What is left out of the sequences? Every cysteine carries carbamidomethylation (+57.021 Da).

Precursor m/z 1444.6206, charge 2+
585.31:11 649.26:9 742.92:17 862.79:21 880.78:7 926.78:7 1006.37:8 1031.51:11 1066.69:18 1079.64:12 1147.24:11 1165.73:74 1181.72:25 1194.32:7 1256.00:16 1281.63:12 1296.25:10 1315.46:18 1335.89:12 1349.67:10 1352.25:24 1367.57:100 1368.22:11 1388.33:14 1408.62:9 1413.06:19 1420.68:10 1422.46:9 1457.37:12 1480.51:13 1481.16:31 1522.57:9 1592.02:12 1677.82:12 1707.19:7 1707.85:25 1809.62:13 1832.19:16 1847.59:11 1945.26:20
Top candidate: M(ox)VICEEEGDDDVIADDGFGTTDIDLK
Confidence in the match: fairly confident, 90%
Also possible: none in contention
Chemical formula: C119H186N28O51S2
Theoretical neutral mass: 2887.2263 Da
Precursor mass error: +0.1 ppm
Matched intensity: 42%
From protein: Protein capicua homolog (CIC, Q96RK0)
Protein positions: 1350-1375
Species: Homo sapiens
Order taken from the database: M1-E5, E6-D9, D11-V12, A14-D15, G17-F18, G19-K26
Fragment matches: y13 at 1367.57, y14 at 1481.16, b15 at 1707.85, y11 at 1181.72, y8 at 862.79, y10 at 1066.69, a11 at 1281.63, b9 at 1079.64, y5-H2O at 585.31, y13-H2O at 1349.67, b5 at 649.26, b12 at 1408.62, b10 at 1194.32

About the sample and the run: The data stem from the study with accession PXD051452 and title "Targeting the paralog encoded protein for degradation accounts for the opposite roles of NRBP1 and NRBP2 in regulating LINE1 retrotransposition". Species sampled: Homo sapiens. Sample conditions: strain: MCF-7; material: cells; extract: immunoprecipitate, in-gel trypsin digest. Cleaved with trypsin. Fragment masses are of low resolution, good to about 0.5 m/z.